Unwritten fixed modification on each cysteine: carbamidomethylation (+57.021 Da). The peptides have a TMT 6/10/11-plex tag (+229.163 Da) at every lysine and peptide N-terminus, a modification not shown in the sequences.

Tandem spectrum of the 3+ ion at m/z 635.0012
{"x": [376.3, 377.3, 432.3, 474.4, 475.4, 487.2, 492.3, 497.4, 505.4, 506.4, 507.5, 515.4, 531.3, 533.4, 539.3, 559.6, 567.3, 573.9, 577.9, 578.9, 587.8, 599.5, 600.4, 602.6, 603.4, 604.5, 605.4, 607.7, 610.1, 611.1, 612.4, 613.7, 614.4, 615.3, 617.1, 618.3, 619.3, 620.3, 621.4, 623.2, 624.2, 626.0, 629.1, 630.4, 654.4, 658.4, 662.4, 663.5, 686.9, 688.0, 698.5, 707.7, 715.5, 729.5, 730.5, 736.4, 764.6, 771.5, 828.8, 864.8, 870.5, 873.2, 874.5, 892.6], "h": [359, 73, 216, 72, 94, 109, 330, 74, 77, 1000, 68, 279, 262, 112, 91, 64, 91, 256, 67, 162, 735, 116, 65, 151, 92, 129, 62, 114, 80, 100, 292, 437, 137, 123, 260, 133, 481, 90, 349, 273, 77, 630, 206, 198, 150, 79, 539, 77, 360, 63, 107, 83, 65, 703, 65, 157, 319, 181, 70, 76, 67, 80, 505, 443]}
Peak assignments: y4 (432.3), b7-H2O++ (497.4), a3 (505.4), b7++ (506.4), y9++ or b3-H2O (515.4), y5 (531.3), b3 (533.4), b8-H2O++ (578.9), b8++ (587.8), y6-H2O or y11-H2O++ (612.4), y11++ (621.4), y6 (630.4), b4 (662.4), b4 13C (663.5), b10++ (686.9), y7 (729.5), y7 13C (730.5), b11++ (736.4), b6 (874.5), y8 (892.6)
Sequences that fit:
#1 GFVEPDHYVVVGAQ[Deamidated]R [probable, 95%]
Calculated monoisotopic mass: 1901.9839 Da
Precursor mass error: -1.1 ppm
Bonds covered: 8 of 14
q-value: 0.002
Source protein: Transferrin receptor protein 1 (TFRC, P02786)
Protein positions: 395-409
Organism: Homo sapiens

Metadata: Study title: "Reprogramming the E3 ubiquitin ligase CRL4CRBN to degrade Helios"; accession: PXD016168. Species sampled: Homo sapiens. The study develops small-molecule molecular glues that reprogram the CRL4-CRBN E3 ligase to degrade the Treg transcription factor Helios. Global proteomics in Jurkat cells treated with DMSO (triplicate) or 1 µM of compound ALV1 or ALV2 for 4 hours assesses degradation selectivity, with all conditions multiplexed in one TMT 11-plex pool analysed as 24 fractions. Digestion was done with trypsin. Data were collected with CID fragmentation on Orbitrap Fusion Lumos. The fragment scans are low resolution (about ±0.5 m/z).